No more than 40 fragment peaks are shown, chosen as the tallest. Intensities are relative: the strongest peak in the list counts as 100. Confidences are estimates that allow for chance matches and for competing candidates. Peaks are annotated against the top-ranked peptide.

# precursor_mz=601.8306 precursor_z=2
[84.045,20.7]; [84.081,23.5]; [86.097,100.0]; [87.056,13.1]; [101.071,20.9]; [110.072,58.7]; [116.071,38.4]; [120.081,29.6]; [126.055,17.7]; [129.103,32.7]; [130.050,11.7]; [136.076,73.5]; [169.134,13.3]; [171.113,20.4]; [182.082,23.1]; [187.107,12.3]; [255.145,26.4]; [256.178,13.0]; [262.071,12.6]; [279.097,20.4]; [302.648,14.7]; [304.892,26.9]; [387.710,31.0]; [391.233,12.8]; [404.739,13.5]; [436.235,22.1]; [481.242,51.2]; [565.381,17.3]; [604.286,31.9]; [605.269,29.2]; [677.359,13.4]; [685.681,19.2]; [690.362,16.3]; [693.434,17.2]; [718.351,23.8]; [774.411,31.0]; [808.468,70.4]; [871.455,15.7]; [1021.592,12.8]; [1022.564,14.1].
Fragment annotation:
y1: 182.082
b2: 256.178
b5: 565.381
b6: 693.434
b7: 808.468
b7++: 404.739
b9: 1021.592
y2-NH3: 279.097
imm Q-NH3: 84.045
imm L/I: 86.097
imm N: 87.056
imm Q: 101.071
imm Y: 136.076
Sequence: VRVPIQDVNY (confident, 99%)
Modifications: none
Elemental formula: C54H87N15O16
Calculated monoisotopic mass: 1201.6455 Da
Precursor mass error: +0.9 ppm
Explained intensity: 39%
From protein: Alpha-mannosidase (HERILL_LOCUS8991, A0A7R8USG3)
Residues: 519-528
Organism: Hermetia illucens
Residues whose order the peaks leave open: V1-R2, V3-I5, V8-N9

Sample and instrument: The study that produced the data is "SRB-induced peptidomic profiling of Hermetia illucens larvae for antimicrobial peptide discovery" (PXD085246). The biological material was derived from Hermetia illucens. The study looks for antimicrobial peptides that black soldier fly larvae make when challenged with the sulfate-reducing bacterium Desulfovibrio vulgaris. Fifth-instar larvae injected with D. vulgaris were compared with untreated control larvae by peptidomics, and upregulated peptides were screened as antimicrobial candidates. Sample conditions: material: whole larvae; time: fifth-instar larvae, 24 h after challenge; treatment: untreated control; extract: 8 M urea lysate, ultrafiltration filtrate (peptides). Which protease was used? None; the peptides were measured undigested. Measured on Q Exactive HF-X (HCD).